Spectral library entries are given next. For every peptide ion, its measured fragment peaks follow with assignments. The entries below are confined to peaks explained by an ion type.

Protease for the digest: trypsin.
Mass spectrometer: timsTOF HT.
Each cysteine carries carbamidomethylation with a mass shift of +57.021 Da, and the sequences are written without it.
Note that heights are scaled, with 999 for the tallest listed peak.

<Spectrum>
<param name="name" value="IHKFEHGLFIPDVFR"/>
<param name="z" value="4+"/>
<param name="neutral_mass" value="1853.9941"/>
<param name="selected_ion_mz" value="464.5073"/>
<mz>322.190 421.258 472.767 481.765 518.268 536.283 555.303 611.843 615.327 633.338 849.439 1081.599 1109.600</mz>
<int>88 222 47 214 48 484 198 130 65 999 231 338 453</int>
<annotation>"y2" "y3" "b8-H2O++" "b8++" "y4-H2O" "y4" "b9++" "b10++" "y5-H2O" "y5" "b7" "a9" "b9"</annotation>
</Spectrum>
Chance of being right: 99%